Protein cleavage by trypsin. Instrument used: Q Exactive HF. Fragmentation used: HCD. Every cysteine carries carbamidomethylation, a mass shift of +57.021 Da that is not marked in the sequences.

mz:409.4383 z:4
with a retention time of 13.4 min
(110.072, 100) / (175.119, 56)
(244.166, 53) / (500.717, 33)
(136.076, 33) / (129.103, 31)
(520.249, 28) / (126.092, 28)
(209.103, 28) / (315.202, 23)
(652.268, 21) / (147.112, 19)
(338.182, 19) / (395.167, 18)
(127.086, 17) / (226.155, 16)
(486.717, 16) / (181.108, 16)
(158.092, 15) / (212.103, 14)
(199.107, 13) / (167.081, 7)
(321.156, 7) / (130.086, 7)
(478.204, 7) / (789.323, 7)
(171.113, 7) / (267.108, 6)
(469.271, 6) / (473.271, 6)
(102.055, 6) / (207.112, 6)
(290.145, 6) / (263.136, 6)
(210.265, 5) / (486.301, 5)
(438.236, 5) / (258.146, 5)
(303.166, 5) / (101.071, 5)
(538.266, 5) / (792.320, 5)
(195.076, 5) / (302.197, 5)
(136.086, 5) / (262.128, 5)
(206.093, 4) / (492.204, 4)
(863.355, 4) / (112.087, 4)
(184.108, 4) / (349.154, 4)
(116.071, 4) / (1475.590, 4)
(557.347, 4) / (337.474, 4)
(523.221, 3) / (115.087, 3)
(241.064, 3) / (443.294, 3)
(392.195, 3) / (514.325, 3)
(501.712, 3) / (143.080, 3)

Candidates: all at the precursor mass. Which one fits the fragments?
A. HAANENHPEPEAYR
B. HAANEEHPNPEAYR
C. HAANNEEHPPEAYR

Answer B: HAANEEHPNPEAYR. Matched b and y ions per candidate: 6 for A, 9 for B and 5 for C.

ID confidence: 99%
Labelled peaks:
102.06 → imm(E)
110.07 → imm(H)
112.09 → imm(R-NH3)
115.09 → internal-AA-CO
136.08 → imm(Y)
143.08 → internal-AA
158.09 → y1-NH3
175.12 → y1
181.11 → a2
184.11 → internal-PN-CO
209.10 → b2
212.10 → internal-PN
262.13 → b3-H2O
267.11 → internal-EH
321.16 → y2-NH3
338.18 → y2
392.20 → y3-NH3
395.17 → b7(2+)
478.20 → internal-EHPN
492.20 → b9-NH3(2+)
500.72 → b9(2+)
520.25 → y4-H2O
523.22 → b5
538.27 → y4
652.27 → b6
789.32 → b7